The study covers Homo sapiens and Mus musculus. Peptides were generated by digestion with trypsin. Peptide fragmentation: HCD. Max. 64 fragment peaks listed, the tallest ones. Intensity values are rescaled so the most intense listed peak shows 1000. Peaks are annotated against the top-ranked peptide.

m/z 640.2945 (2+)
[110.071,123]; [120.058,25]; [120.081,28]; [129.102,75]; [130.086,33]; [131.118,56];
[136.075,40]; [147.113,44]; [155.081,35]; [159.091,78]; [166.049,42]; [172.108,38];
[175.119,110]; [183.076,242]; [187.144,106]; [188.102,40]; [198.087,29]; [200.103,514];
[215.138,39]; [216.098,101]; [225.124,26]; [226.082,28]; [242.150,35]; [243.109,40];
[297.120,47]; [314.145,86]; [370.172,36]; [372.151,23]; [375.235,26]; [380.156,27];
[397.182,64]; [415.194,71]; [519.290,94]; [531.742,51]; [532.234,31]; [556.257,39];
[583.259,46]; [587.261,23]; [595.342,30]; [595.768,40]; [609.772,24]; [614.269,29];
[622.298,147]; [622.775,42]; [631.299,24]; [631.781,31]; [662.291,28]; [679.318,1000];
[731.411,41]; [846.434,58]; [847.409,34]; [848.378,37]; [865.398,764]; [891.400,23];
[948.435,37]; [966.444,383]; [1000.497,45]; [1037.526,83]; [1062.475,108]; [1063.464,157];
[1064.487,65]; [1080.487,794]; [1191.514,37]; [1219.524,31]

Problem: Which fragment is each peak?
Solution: 175.12 (y1 +R), 375.24 (y3 +SL), 519.29 (y5 +GS), 622.30 (y6 +C), 679.32 (y7 +G), 865.40 (y8 +W), 966.44 (y9 +T), 1080.49 (y10 +N), 200.10 (b2 +AQ), 314.15 (b3 +N), 415.19 (b4 +T), 662.29 (y7-NH3), 848.38 (y8-NH3), 948.44 (y9-H2O), 1062.48 (y10-H2O), 1063.46 (y10-NH3), 531.74 (y10-H2O²⁺), 532.23 (y10-NH3²⁺), 1191.51 (y11-NH3), 595.77 (y11-H2O²⁺), 183.08 (b2-NH3), 297.12 (b3-NH3), 397.18 (b4-H2O), 583.26 (b5-H2O), 172.11 (a2), 631.78 (parent-NH3²⁺), 188.10 (int NT-CO), 198.09 (int NT-H2O), 216.10 (int NT), 243.11 (int QN), 159.09 (imm W)

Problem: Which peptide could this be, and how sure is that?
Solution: AQNTWGCGSSLR 99%

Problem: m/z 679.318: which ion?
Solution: The ion y7 accounts for m/z 679.318: the last 7 residues (GCGSSLR), charge 1+.